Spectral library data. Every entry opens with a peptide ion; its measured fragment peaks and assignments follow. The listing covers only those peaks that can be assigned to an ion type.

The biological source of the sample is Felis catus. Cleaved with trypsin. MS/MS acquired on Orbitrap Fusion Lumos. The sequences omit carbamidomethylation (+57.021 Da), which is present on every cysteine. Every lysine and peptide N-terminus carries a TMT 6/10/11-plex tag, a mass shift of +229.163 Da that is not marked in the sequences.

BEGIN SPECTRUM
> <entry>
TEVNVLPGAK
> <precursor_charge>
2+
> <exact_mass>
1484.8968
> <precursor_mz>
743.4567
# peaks
230.1693 / 600 <whole tag>
331.2167 / 95 <b1>
376.2749 / 178 <y1>
447.3118 / 77 <y2>
460.2591 / 256 <b2>
559.3272 / 196 <b3>
601.3853 / 999 <y4>
645.3798 / 46 <a4>
673.3701 / 395 <b4>
714.4688 / 234 <y5>
734.4454 / 78 <precursor-H2O++>
734.9401 / 84 <precursor-NH3++>
772.4375 / 500 <b5>
813.5400 / 63 <y6>
885.5208 / 505 <b6>
927.5782 / 118 <y7>
1026.6488 / 60 <y8>
END SPECTRUM
Match probability: 0.99

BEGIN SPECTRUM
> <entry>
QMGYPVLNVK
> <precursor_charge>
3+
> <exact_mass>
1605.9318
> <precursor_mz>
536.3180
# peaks
136.0750 / 235 <Y immonium>
169.1328 / 129 <int(PV-CO)>
197.1275 / 86 <int(PV)>
228.1332 / 73 <int(LN)>
230.1692 / 210 <whole tag>
358.2275 / 85 <b1>
376.2745 / 711 <y1>
475.3426 / 260 <y2>
489.2677 / 67 <b2>
518.2940 / 18 <a3>
546.2889 / 414 <b3>
572.3588 / 92 <y3-NH3>
589.3851 / 405 <y3>
681.3566 / 225 <a4>
685.4435 / 72 <y4-NH3>
702.4685 / 292 <y4>
709.3513 / 999 <b4>
784.5148 / 19 <y5-NH3>
801.5338 / 25 <y5>
806.4057 / 51 <b5>
877.4754 / 67 <a6>
905.4717 / 272 <b6>
1018.5528 / 25 <b7>
END SPECTRUM
Match probability: 0.99

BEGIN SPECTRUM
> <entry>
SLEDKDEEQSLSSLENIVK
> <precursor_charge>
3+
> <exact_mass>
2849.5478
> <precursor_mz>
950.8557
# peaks
175.0702 / 129 <int(SS)>
230.1695 / 999 <whole tag>
317.2008 / 197 <b1>
359.2500 / 114 <y1-NH3>
376.2751 / 726 <y1>
430.2847 / 217 <b2>
475.3436 / 729 <y2>
573.8220 / 591 <b6++>
588.4282 / 177 <y3>
638.3427 / 147 <b7++>
674.3533 / 400 <b4>
702.4715 / 368 <y4>
702.8655 / 368 <b8++>
766.8936 / 424 <b9++>
801.4130 / 183 <b10-H2O++>
810.4075 / 568 <b10++>
831.5103 / 304 <y5>
852.9514 / 363 <y13++>
857.9453 / 228 <b11-H2O++>
866.9516 / 506 <b11++>
901.4602 / 250 <b12-H2O++>
910.4649 / 506 <b12++>
944.5963 / 193 <y6>
944.8508 / 406 <precursor-H2O+++>
944.9767 / 520 <b13-H2O++>
953.9832 / 394 <b13++>
1001.5196 / 258 <b14-H2O++>
1010.5253 / 184 <b14++>
1075.0421 / 349 <b15++>
1089.0988 / 167 <y15++>
1118.6580 / 374 <y8>
1132.0718 / 323 <b16++>
1146.6149 / 122 <y16++>
1188.6005 / 278 <b17++>
END SPECTRUM
Match probability: 0.99